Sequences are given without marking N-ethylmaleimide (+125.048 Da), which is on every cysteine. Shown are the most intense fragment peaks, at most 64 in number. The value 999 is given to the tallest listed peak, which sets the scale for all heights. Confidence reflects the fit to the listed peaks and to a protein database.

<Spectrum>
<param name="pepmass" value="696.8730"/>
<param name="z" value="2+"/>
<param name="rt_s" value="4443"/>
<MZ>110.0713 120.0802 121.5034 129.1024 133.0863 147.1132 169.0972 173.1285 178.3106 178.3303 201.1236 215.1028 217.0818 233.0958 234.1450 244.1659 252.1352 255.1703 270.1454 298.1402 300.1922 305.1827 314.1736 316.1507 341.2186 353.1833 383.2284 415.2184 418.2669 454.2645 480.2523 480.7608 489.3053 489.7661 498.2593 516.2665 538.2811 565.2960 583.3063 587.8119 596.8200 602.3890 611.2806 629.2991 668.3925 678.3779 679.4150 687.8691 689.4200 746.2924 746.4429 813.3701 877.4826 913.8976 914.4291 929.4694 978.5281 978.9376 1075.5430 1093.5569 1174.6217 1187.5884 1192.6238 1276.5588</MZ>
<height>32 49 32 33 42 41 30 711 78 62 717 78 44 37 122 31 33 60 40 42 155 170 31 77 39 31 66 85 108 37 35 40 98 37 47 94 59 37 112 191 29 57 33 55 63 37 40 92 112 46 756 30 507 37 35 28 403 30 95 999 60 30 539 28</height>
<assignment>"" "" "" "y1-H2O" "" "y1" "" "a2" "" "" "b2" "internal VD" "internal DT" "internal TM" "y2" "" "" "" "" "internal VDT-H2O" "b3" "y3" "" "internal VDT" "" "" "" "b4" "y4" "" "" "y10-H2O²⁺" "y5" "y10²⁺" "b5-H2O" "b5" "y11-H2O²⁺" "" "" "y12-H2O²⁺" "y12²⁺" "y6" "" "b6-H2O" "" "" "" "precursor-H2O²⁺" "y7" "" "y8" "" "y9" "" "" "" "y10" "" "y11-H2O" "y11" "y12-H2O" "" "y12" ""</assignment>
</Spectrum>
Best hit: SLVDTMGSLALASK
Match confidence: confident
Mass error: -1.1 ppm
Order taken from the database: S1-L2

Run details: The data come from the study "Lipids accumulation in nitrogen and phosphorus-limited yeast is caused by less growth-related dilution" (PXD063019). The study covers Yarrowia lipolytica and Rhodotorula toruloides. Proteins were subjected to digestion with trypsin. The technique used to fragment the peptides was HCD.